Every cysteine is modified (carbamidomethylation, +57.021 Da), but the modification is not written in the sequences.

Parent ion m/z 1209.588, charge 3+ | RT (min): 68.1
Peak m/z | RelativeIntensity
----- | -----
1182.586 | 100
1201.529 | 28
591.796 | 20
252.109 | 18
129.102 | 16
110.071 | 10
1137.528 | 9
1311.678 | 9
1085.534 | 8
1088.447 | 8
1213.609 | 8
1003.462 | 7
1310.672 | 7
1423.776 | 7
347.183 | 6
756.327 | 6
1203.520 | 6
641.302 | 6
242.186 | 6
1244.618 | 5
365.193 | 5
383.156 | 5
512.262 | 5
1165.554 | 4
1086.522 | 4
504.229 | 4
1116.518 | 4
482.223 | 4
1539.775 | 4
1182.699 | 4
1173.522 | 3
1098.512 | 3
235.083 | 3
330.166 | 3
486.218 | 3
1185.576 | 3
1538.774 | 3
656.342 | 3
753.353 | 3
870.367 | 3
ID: HNLFEDNM[Oxidation]ALPSESVSSLTDLKPPTGSNQASPAR
Match confidence: 0.90
Calculated monoisotopic mass: 3625.7319 Da
Bonds covered: 13 of 33
Peak labels: imm(H) 110.071; b2-NH3 235.083; internal LK 242.186; b2 252.109; internal LTD 330.166; b3-H2O 347.183; b3 365.193; b4 512.262; y12++ 591.796; b5 641.302; b6 756.327; b7 870.367; y11 1085.534; b9 1088.447; b10-CH4SO 1137.528; y12-NH3 1165.554; y12 1182.586; b10 1201.529; y24++ 1213.609; y13 1310.672; y13 13C 1311.678; y14 1423.776; y15 1538.774; y15 13C 1539.775

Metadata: The sample under study is from Homo sapiens. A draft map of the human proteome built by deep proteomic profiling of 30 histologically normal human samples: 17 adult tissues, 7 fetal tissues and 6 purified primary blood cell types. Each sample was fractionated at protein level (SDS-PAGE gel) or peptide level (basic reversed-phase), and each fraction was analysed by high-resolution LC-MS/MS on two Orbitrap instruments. Sample details: clinical group: histologically normal; time: adult; material: urinary bladder; extract: basic reversed-phase peptide fractionation; method: basic reversed-phase fractionation, LTQ Orbitrap Elite; fraction: 18. Peptides were produced with trypsin as the protease. The technique used to fragment the peptides was HCD.